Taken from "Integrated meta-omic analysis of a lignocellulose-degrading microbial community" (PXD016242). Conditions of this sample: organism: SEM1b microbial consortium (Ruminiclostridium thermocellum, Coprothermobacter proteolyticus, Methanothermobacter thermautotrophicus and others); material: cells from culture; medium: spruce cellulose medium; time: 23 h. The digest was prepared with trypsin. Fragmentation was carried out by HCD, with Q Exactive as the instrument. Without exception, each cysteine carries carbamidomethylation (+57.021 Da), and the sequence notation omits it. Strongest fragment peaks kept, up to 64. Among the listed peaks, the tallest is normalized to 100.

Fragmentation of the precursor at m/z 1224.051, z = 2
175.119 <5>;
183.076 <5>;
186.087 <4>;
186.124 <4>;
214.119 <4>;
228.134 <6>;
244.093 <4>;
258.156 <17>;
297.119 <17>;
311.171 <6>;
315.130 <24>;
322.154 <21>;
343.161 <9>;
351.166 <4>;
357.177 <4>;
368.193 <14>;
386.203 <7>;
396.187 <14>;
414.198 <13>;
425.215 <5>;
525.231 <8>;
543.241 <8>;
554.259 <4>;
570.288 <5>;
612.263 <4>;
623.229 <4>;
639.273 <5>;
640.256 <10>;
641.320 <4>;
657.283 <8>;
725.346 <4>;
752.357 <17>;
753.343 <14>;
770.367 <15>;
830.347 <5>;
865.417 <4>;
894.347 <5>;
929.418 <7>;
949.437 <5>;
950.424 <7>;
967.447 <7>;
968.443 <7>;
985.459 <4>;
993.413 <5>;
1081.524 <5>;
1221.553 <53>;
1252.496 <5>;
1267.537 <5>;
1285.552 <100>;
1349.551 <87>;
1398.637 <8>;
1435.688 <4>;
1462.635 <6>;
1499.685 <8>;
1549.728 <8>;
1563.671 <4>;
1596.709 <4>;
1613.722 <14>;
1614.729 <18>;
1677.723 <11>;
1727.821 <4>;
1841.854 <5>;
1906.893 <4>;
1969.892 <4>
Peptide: EANVENINTIPGSDVFYM[+15.9949]DM[+15.9949]R
Estimated confidence: near certain
Competing matches: n/a
Modifications: oxidation on M18 and oxidation on M20; Calculated mass: 2446.0781 Da; Share of listed intensity explained: 78%; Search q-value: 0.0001; Species: Coprothermobacter proteolyticus; Stretches of unproven order: E1-N3, G12-D14, F16-D19
Fragment assignments:
175.119 <5> "y1";
183.076 <5> "b2-H2O";
186.087 <4> "internal-AN";
186.124 <4> "internal-NV-CO";
214.119 <4> "internal-NV";
228.134 <6> "internal-NI";
244.093 <4> "internal-EN";
258.156 <17> "y2-CH4SO";
297.119 <17> "b3-H2O";
311.171 <6> "n/a";
315.130 <24> "b3";
322.154 <21> "y2";
343.161 <9> "internal-NVE";
351.166 <4> "n/a";
357.177 <4> "internal-ENI";
368.193 <14> "n/a";
386.203 <7> "a4";
396.187 <14> "b4-H2O";
414.198 <13> "b4";
425.215 <5> "n/a";
525.231 <8> "b5-H2O";
543.241 <8> "b5";
554.259 <4> "n/a";
570.288 <5> "n/a";
612.263 <4> "n/a";
623.229 <4> "n/a";
639.273 <5> "b6-H2O";
640.256 <10> "b6-NH3";
641.320 <4> "n/a";
657.283 <8> "b6";
725.346 <4> "n/a";
752.357 <17> "b7-H2O";
753.343 <14> "b7-NH3";
770.367 <15> "b7";
830.347 <5> "y6-CH4SO";
865.417 <4> "n/a";
894.347 <5> "y6";
929.418 <7> "y7-CH4SO";
949.437 <5> "n/a";
950.424 <7> "n/a";
967.447 <7> "b9-H2O";
968.443 <7> "b9-H2O iso1";
985.459 <4> "b9";
993.413 <5> "y7";
1081.524 <5> "b10-NH3";
1221.553 <53> "n/a";
1252.496 <5> "y10";
1267.537 <5> "n/a";
1285.552 <100> "y11-CH4SO";
1349.551 <87> "y11";
1398.637 <8> "y12-CH4SO";
1435.688 <4> "n/a";
1462.635 <6> "y12";
1499.685 <8> "y13-CH4SO";
1549.728 <8> "n/a";
1563.671 <4> "y13";
1596.709 <4> "n/a";
1613.722 <14> "y14-CH4SO";
1614.729 <18> "y14-CH4SO iso1";
1677.723 <11> "y14";
1727.821 <4> "n/a";
1841.854 <5> "n/a";
1906.893 <4> "n/a";
1969.892 <4> "y17-CH4SO"